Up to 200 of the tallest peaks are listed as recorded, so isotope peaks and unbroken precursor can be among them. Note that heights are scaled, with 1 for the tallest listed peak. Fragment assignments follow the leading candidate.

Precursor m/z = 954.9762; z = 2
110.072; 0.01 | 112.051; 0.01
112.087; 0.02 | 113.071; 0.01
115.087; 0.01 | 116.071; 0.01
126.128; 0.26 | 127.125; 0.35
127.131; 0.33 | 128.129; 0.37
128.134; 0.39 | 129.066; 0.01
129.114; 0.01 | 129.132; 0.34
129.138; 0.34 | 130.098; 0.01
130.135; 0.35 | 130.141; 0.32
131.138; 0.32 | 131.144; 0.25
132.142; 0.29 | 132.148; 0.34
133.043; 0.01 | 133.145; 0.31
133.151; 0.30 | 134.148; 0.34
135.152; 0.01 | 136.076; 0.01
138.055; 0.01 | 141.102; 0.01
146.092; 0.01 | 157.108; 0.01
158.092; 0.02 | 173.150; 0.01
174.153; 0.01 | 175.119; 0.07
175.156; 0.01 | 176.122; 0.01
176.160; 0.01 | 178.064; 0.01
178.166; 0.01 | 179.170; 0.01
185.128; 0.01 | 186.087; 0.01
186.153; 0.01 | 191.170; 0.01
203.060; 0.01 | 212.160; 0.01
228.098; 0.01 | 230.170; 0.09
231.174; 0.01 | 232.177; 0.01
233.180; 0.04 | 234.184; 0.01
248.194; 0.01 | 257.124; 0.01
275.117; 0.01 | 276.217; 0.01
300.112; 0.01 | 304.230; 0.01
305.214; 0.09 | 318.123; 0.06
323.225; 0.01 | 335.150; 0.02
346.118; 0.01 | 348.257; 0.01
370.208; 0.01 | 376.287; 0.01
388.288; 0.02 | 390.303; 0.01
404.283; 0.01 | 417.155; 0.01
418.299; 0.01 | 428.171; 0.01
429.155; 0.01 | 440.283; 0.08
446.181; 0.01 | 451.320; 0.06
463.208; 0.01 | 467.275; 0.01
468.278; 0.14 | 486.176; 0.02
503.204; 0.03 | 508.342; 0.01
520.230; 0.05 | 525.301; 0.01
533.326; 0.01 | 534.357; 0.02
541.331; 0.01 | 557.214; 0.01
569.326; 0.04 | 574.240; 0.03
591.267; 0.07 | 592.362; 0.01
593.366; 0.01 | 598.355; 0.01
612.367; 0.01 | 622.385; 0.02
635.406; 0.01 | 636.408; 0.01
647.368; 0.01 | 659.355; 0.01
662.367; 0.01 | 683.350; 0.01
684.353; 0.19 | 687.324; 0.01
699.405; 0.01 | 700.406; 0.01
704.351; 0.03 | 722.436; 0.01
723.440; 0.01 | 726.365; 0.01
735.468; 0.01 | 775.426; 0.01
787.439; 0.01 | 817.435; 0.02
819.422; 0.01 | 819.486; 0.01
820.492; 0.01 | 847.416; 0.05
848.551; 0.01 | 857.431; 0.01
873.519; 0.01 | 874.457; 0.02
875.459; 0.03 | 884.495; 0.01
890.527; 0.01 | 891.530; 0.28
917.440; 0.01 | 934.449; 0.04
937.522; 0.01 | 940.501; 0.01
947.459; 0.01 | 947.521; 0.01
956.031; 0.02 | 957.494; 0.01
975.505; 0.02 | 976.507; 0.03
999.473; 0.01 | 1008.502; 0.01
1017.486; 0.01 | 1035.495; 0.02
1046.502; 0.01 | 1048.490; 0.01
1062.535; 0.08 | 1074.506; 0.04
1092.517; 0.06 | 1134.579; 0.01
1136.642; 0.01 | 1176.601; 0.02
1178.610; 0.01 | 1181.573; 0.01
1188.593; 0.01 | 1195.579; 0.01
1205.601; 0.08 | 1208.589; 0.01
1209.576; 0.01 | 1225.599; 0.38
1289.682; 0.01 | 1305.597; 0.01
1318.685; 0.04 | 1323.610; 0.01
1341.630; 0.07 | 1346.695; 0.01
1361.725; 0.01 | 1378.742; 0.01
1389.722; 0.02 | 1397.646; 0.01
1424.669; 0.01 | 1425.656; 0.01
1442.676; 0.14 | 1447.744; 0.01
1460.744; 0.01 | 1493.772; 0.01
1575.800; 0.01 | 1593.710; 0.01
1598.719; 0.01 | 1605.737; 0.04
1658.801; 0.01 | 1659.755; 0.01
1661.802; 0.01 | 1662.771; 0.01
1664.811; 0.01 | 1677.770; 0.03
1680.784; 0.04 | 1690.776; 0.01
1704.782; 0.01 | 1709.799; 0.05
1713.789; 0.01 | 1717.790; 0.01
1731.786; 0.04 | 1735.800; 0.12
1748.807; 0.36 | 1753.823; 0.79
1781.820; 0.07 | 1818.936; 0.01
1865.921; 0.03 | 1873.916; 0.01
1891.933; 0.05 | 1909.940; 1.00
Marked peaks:
- y1 +R, 175.119
- y2 +C(+57.02), 335.150
- y3 +Q, 463.208
- y4 +G, 520.230
- y5 +A, 591.267
- y6 +I, 704.351
- y7 +L, 817.435
- y8 +G, 874.457
- y9 +T, 975.505
- y10 +S, 1062.535
- y11 +Y, 1225.599
- b1 +(+304.21)-Y, 468.278
- b2 +T, 569.326
- b3 +D, 684.353
- b4 +Y, 847.416
- b5 +S, 934.449
- b6 +T, 1035.495
- b7 +G, 1092.517
- b8 +L, 1205.601
- b9 +I, 1318.685
- b10 +A, 1389.722
- y1-H2O, 157.108
- y1-NH3, 158.092
- y2-NH3, 318.123
- y3-NH3, 446.181
- y4-NH3, 503.204
- y5-NH3, 574.240
- y6-NH3, 687.324
- y8-NH3, 857.431
- y9-H2O, 957.494
- y12-NH3, 1323.610
- b6-H2O, 1017.486
- b7-H2O, 1074.506
- a1, 440.283
- a2, 541.331
- a4, 819.422
- a10, 1361.725
- AGQ internal, 257.124
- GQC(+57.02) internal, 346.118
- IAGQ internal, 370.208
- AGQC(+57.02) internal, 417.155
- R-NH3 immonium, 112.087
- R immonium, 129.114
- C(cam) immonium, 133.043
- Y immonium, 136.076
- whole tag, 305.214
- tag reporter, 126.128
- tag reporter, 127.125
- tag reporter, 127.131
- tag reporter, 128.129
- tag reporter, 128.134
- tag reporter, 129.132
- tag reporter, 129.138
- tag reporter, 130.135
- tag reporter, 130.141
- tag reporter, 131.138
- tag reporter, 131.144
- tag reporter, 132.142
- tag reporter, 132.148
- tag reporter, 133.145
- tag reporter, 133.151
- tag reporter, 134.148
- tag reporter, 135.152
- y1 iso1, 176.122
Top hit: (+304.21)-YTDYSTGLIAGQC(+57.02)R 99%
Modified residues: a TMTpro tag on the N-terminus and carbamidomethylation on C13
Theoretical neutral mass: 1907.9372 Da
Bonds covered: 13 of 13
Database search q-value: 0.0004
From protein: Laminin subunit beta-1 isoform X1 (LAMB1, A0A9F2N2G9)
Residues: 413-426
Organism: Python bivittatus
Precursor neutral mass: 1907.938 Da
Residues the ladder does not order: none

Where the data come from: Sampled organism(s): Python bivittatus. Recorded for this sample: material: heart ventricle tissue; mixed: pooled feeding timepoints (TMT multiplex). The peptides result from digestion with trypsin. Acquisition instrument: Q Exactive HF-X. Multiply charged fragments may be listed at their singly charged m/z, since the data were charge-deconvoluted.